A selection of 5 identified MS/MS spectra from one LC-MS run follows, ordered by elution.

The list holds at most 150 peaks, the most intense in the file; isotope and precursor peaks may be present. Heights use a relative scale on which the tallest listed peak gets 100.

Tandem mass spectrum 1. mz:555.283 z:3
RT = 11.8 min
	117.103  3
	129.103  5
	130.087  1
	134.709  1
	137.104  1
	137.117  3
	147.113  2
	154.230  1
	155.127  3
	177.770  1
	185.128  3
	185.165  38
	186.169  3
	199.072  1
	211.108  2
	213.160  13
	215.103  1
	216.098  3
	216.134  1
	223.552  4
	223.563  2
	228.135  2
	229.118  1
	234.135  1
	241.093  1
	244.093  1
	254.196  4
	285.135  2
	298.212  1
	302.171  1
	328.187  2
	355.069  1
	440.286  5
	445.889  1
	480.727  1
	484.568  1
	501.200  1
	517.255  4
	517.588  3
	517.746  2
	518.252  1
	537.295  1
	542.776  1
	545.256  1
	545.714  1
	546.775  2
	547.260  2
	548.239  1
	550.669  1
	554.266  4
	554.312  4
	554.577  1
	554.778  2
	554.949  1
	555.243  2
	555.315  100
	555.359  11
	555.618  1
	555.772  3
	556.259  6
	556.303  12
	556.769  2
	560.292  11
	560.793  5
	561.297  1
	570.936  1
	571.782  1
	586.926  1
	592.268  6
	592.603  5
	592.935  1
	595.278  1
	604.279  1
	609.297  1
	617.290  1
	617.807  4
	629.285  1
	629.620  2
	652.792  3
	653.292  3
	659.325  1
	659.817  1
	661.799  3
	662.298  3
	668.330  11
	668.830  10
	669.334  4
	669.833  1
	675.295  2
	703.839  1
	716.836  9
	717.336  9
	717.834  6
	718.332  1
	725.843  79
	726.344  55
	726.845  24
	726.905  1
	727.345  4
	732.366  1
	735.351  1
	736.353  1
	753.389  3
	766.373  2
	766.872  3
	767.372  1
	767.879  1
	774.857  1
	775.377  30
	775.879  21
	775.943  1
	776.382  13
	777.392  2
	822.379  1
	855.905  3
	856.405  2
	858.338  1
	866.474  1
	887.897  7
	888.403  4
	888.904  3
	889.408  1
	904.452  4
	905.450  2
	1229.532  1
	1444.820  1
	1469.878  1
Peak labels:
ion	m/z
y1-H2O	129.103
y1-NH3	130.087
y1	147.113
a2	185.165
a2 isotope	186.169
b2	213.160
int. VD	215.103
int. SK	216.134
b3	328.187
y11+++	445.889
y13+++	517.255
y13+++ isotope	517.588
precursor+++	554.949
y9++	560.292
y9++ isotope	560.793
y9++ 2nd isotope	561.297
y10-NH3++	609.297
y10++	617.807
y11-H2O++	659.325
y11-NH3++	659.817
y11++	668.330
y11++ isotope	668.830
y11++ 2nd isotope	669.334
y11++ 3rd isotope	669.833
y12-H2O++	716.836
y12-NH3++	717.336
y12-NH3++ isotope	717.834
y12-NH3++ 2nd isotope	718.332
y12++	725.843
y12++ isotope	726.344
y12++ 2nd isotope	726.845
y12++ 3rd isotope	727.345
y13-H2O++	766.373
y13-NH3++	766.872
y13-NH3++ isotope	767.372
y13-NH3++ 2nd isotope	767.879
y13++	775.377
y13++ isotope	775.879
y13++ 2nd isotope	776.382
y7	904.452
y7 isotope	905.450
Best candidate: IVDTDSKQTQERDK at M+1
Probability: 99%
Alternatives: n/a
Elemental formula: C67H115N21O28
Share of listed intensity explained: 58%
Observed mass: 1662.827 Da (M+1 peak)

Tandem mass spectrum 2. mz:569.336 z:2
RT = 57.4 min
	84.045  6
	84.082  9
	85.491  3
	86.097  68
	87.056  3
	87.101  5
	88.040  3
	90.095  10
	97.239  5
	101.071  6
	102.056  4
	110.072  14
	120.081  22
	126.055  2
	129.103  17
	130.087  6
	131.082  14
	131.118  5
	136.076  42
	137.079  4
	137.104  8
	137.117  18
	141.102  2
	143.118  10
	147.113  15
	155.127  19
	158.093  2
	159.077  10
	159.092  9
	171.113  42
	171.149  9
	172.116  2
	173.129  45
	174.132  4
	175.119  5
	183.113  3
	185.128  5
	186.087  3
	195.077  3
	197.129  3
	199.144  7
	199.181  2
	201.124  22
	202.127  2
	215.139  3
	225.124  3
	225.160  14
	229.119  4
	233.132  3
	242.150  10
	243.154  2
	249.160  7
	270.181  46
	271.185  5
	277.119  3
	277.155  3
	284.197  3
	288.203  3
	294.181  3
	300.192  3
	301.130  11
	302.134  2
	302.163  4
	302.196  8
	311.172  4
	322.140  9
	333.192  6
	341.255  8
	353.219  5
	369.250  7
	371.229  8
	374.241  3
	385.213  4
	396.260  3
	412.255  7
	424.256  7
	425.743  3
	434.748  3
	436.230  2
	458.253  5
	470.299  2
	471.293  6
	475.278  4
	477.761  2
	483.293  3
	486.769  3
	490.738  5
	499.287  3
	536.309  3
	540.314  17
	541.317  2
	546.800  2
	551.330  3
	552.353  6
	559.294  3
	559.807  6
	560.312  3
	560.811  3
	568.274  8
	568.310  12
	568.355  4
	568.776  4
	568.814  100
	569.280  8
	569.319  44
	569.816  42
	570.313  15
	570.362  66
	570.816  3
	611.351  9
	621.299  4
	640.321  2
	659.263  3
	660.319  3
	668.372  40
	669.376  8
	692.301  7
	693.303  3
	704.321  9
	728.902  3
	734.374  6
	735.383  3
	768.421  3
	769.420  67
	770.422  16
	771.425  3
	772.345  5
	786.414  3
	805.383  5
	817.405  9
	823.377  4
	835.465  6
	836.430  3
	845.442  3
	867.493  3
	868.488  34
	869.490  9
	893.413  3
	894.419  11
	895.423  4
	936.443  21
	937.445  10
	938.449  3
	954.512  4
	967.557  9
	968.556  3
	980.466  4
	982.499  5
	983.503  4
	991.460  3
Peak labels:
ion	m/z
imm(L/I)	86.097
imm(L/I) isotope	87.101
a2	143.118
b2	171.113
b2 isotope	172.116
y1	185.128
int. GAG	186.087
y2-NH3	225.124
y2	242.150
y2 isotope	243.154
b3	270.181
b3 isotope	271.185
int. VVT	300.192
a4	341.255
b4	369.250
int. AVVT	371.229
y9++	385.213
y4	412.255
y10-H2O++	425.743
y10++	434.748
b5	470.299
y11-H2O++	475.278
y5	483.293
y6	540.314
y6 isotope	541.317
y7	611.351
y8	668.372
y8 isotope	669.376
y9	769.420
y9 isotope	770.422
y9 2nd isotope	771.425
y10	868.488
y10 isotope	869.490
y11	967.557
y11 isotope	968.556
Best candidate: VAVVTGAGAGLGR[Label:13C(6)15N(4)]
Probability: 99%
Alternatives: n/a
Elemental formula: C42[13C]6H86N12[15N]4O15
Share of listed intensity explained: 32%
Observed mass: 1136.657 Da

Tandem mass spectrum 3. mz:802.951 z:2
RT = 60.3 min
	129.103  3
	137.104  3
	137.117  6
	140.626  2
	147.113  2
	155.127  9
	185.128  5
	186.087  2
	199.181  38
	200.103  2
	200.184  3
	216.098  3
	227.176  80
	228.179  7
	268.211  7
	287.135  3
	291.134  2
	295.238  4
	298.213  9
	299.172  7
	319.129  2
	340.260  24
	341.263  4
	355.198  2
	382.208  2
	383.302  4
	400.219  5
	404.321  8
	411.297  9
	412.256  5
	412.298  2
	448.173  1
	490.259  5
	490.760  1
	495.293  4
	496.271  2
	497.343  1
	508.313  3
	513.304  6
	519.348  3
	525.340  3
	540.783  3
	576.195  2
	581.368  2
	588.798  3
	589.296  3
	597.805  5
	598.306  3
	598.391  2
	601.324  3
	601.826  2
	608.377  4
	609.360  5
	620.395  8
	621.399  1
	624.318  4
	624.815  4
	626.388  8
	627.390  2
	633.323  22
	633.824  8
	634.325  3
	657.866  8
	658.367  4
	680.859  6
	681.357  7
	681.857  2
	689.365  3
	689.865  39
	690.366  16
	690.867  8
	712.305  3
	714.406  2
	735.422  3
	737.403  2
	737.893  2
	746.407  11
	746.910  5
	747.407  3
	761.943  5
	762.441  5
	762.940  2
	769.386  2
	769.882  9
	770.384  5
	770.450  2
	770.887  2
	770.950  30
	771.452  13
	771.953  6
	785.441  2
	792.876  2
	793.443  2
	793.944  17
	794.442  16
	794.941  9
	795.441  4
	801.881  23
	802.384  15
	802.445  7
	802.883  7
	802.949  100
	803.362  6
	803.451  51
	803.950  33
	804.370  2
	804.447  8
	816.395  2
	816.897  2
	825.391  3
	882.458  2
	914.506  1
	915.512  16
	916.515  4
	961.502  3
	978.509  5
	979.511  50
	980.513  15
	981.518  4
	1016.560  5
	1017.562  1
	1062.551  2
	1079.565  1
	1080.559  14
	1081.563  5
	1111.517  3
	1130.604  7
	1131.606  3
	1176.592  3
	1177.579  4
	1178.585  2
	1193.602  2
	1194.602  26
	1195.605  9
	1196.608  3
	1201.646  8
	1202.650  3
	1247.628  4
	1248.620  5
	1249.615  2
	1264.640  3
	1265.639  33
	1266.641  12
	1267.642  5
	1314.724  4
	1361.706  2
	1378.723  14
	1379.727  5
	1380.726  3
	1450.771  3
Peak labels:
ion	m/z
y1-H2O	137.117
y1	155.127
int. IA	185.128
int. AN	186.087
a2	199.181
a2 isotope	200.184
int. NT	216.098
b2	227.176
b2 isotope	228.179
y2	268.211
int. ANT	287.135
int. LIA	298.213
int. IAN	299.172
b3	340.260
b3 isotope	341.263
a4	383.302
int. IANT	400.219
y3	404.321
b4	411.297
int. LIAN	412.256
b4 isotope	412.298
y8++	490.259
y8++ isotope	490.760
a5	497.343
b5-NH3	508.313
y4	519.348
b5	525.340
y9++	540.783
int. PM[Oxidation]DTD	576.195
y10-H2O++	588.798
y10-H2O++ isotope	589.296
y10++	597.805
y10++ isotope	598.306
a6	598.391
y11-CH4SO++	601.324
y11-CH4SO++ isotope	601.826
b6-H2O	608.377
b6-NH3	609.360
y5	620.395
y5 isotope	621.399
y11-H2O++	624.318
y11-NH3++	624.815
b6	626.388
b6 isotope	627.390
y11++	633.323
y11++ isotope	633.824
y11++ 2nd isotope	634.325
y12-CH4SO++	657.866
y12-CH4SO++ isotope	658.367
y12-H2O++	680.859
y12-NH3++	681.357
y12-NH3++ isotope	681.857
y12++	689.865
y12++ isotope	690.366
y12++ 2nd isotope	690.867
int. PM[Oxidation]DTDK[Label:13C(6)15N(2)]	712.305
y13-CH4SO++	714.406
y6	735.422
y13-H2O++	737.403
y13-NH3++	737.893
y13++	746.407
y13++ isotope	746.910
y13++ 2nd isotope	747.407
precursor-CH4SO++	770.950
precursor-CH4SO++ isotope	771.452
precursor-CH4SO++ 2nd isotope	771.953
precursor-H2O++	793.944
precursor-H2O++ isotope	794.442
precursor-H2O++ 2nd isotope	794.941
precursor-H2O++ 3rd isotope	795.441
precursor++	802.949
precursor++ isotope	803.451
precursor++ 2nd isotope	803.950
precursor++ 3rd isotope	804.447
y7	882.458
y8-CH4SO	915.512
y8-CH4SO isotope	916.515
y8-H2O	961.502
y8	979.511
y8 isotope	980.513
y8 2nd isotope	981.518
y9-CH4SO	1016.560
y9-CH4SO isotope	1017.562
y9-H2O	1062.551
y9	1080.559
y9 isotope	1081.563
y10-CH4SO	1130.604
y10-CH4SO isotope	1131.606
y10-H2O	1176.592
y10-NH3	1177.579
y10-NH3 isotope	1178.585
y10	1194.602
y10 isotope	1195.605
y10 2nd isotope	1196.608
y11-CH4SO	1201.646
y11-CH4SO isotope	1202.650
y11-H2O	1247.628
y11-NH3	1248.620
y11-NH3 isotope	1249.615
y11	1265.639
y11 isotope	1266.641
y11 2nd isotope	1267.642
y12-CH4SO	1314.724
y12-NH3	1361.706
y12	1378.723
y12 isotope	1379.727
y12 2nd isotope	1380.726
b13	1450.771
Best candidate: ILIANTPM[Oxidation]DTDK[Label:13C(6)15N(2)]IK[Label:13C(6)15N(2)]
Probability: 99%
Alternatives: n/a
Elemental formula: C57[13C]12H121N13[15N]4O23S
Share of listed intensity explained: 87%
Observed mass: 1603.887 Da

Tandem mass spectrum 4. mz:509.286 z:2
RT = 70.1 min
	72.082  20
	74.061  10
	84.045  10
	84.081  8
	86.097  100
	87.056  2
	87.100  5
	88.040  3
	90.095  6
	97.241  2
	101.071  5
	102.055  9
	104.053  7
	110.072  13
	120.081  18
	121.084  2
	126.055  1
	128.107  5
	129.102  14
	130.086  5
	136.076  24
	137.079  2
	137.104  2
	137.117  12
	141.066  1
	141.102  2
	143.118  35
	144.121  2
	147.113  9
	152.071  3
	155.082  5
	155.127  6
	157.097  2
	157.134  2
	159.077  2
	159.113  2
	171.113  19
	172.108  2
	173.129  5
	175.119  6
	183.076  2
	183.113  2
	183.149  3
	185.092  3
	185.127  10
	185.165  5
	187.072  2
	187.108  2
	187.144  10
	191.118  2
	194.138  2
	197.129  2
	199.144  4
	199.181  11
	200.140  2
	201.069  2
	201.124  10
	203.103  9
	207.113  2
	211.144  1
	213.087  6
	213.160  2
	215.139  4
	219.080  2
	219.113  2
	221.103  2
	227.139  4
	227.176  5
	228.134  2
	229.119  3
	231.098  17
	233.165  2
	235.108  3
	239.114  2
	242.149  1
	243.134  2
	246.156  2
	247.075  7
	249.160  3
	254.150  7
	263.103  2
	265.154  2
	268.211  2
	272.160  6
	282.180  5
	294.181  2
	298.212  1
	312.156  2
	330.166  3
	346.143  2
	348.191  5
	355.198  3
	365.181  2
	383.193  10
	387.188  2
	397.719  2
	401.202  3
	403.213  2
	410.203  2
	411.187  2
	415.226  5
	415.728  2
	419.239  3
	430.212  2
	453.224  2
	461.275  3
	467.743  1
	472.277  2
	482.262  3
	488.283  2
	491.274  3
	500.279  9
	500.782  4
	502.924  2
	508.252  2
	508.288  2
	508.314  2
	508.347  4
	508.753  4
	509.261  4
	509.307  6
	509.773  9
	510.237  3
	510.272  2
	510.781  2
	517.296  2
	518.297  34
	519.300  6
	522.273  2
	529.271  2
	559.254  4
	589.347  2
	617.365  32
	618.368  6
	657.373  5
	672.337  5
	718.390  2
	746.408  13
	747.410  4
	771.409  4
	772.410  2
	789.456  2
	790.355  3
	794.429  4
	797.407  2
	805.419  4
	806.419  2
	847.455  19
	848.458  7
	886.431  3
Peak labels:
ion	m/z
imm(V)	72.082
imm(T)	74.061
imm(E-H2O)	84.045
imm(L/I)	86.097
imm(L/I) isotope	87.100
imm(E)	102.055
int. VG-CO	129.102
imm(Y)	136.076
imm(Y) isotope	137.079
a2	143.118
a2 isotope	144.121
int. VG	157.097
b2	171.113
y1	185.127
int. LT-CO	187.144
int. LT-H2O	197.129
int. EV-CO	201.124
int. TE-CO	203.103
int. TE-H2O	213.087
int. LT	215.139
int. EV	229.119
int. TE	231.098
b3-H2O	254.150
b3	272.160
int. TEV-H2O	312.156
int. TEV	330.166
y2	348.191
b4-H2O	383.193
int. TEVG	387.188
b4	401.202
y7-H2O++	415.226
y7-H2O++ isotope	415.728
y3	461.275
b5-H2O	482.262
y4	518.297
y4 isotope	519.300
y5	617.365
y5 isotope	618.368
y6	746.408
y6 isotope	747.410
y7	847.455
y7 isotope	848.458
Best candidate: GLTEVGLYR[Label:13C(6)15N(4)]
Probability: 99%
Alternatives: n/a
Elemental formula: C39[13C]6H74N8[15N]4O14
Share of listed intensity explained: 58%
Observed mass: 1016.557 Da

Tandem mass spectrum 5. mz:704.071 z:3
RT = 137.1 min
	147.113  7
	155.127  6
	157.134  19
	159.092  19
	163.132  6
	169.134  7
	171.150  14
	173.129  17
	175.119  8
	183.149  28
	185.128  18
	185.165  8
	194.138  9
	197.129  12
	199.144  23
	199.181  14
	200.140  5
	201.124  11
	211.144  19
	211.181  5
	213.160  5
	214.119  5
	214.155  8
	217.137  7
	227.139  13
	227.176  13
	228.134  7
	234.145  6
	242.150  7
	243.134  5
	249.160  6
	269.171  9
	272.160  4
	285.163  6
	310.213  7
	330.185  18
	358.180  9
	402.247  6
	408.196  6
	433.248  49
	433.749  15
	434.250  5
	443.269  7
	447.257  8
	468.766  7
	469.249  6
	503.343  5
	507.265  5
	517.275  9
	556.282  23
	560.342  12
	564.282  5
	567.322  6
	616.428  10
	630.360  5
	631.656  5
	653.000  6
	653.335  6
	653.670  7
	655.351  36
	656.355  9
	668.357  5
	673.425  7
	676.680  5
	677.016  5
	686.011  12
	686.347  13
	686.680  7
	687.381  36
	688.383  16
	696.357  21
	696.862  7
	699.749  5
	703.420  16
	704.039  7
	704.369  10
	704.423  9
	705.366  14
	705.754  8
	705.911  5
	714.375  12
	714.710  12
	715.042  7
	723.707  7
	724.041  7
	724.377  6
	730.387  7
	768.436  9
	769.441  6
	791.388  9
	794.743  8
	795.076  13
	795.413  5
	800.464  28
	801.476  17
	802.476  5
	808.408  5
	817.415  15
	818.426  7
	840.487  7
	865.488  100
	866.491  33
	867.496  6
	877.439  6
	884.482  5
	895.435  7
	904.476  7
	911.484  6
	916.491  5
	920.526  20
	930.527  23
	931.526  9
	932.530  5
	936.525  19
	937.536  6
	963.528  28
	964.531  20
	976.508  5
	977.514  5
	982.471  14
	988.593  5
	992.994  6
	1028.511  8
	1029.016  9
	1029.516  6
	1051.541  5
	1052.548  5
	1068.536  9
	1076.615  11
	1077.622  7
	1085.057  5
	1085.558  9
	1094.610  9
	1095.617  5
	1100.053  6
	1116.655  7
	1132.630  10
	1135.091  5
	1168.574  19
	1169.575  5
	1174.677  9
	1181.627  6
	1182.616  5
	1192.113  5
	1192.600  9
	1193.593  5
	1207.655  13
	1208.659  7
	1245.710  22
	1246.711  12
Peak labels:
ion	m/z
y1	155.127
imm(W)	159.092
b2	194.138
y2	269.171
int. LPV	310.213
y8++	433.248
y8++ isotope	433.749
y8++ 2nd isotope	434.250
y9++	468.766
y4	469.249
b5	503.343
y5	556.282
b6	616.428
y6	655.351
y6 isotope	656.355
y7	768.436
y7 isotope	769.441
y8	865.488
y8 isotope	866.491
y8 2nd isotope	867.496
y9	936.525
y9 isotope	937.536
b10	988.593
b11	1174.677
b12	1245.710
b12 isotope	1246.711
Best candidate: GK[Label:13C(6)15N(2)]LPVISIDGWAPIVSAENK[Label:13C(6)15N(2)]
Probability: 99%
Alternatives: n/a
Elemental formula: C84[13C]12H156N20[15N]4O28
Share of listed intensity explained: 27%
Observed mass: 2109.191 Da

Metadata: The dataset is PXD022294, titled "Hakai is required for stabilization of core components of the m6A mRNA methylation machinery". Taxon: Drosophila melanogaster. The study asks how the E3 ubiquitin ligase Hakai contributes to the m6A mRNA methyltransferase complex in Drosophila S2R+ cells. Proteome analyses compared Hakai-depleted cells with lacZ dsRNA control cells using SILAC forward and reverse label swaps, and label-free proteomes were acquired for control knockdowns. Conditions of this sample: strain: S2R+; material: cells; silac mix: Hakai knockdown (heavy) vs lacZ control knockdown (light), forward. Protein cleavage by trypsin. The mass spectrometer used was Q Exactive Plus, with HCD as the fragmentation method.